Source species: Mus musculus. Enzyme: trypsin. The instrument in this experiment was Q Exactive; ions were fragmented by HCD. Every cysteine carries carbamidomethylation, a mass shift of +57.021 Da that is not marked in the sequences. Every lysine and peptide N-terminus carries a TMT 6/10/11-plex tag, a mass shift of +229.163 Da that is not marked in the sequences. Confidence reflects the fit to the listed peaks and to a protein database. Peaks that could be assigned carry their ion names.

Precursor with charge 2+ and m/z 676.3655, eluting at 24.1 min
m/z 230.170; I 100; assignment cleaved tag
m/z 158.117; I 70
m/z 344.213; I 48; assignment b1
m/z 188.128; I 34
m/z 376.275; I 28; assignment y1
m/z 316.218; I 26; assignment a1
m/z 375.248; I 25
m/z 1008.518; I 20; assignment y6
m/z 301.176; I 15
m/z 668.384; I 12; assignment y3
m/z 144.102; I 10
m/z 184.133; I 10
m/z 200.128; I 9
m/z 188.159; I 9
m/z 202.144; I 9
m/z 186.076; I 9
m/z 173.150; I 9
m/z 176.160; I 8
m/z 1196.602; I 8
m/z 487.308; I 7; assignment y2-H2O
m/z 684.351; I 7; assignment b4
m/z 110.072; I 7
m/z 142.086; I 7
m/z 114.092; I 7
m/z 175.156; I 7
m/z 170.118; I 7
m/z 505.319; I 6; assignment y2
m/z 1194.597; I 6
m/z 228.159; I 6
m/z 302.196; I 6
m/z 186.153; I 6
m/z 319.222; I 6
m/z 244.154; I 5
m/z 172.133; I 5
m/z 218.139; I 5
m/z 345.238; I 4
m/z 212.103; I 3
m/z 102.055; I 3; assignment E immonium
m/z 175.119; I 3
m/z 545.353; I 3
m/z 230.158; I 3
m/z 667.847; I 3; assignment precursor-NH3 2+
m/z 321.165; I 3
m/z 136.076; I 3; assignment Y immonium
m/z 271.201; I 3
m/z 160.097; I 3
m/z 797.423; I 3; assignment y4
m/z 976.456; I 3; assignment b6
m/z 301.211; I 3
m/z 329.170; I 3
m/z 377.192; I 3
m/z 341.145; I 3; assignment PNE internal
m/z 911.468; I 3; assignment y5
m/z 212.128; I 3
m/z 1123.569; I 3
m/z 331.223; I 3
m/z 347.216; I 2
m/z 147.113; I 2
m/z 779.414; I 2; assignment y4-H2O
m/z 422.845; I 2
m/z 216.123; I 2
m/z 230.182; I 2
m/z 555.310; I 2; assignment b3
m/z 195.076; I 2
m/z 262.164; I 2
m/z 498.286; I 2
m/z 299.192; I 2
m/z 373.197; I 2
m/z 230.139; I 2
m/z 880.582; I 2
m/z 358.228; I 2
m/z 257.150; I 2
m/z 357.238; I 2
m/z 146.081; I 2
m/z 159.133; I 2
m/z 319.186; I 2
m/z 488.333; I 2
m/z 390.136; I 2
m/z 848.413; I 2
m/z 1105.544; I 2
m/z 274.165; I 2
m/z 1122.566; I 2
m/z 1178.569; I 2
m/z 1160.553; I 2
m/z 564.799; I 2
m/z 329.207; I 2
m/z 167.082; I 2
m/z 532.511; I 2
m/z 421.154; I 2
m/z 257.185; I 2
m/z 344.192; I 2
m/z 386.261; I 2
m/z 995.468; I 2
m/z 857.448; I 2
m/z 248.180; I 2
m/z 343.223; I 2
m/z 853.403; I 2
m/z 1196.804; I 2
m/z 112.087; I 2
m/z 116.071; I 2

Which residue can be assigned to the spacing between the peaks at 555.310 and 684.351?
Taking the difference yields 129.041, in agreement with glutamate (E), residue mass 129.043.

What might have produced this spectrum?
* NPNEYEK - 0.99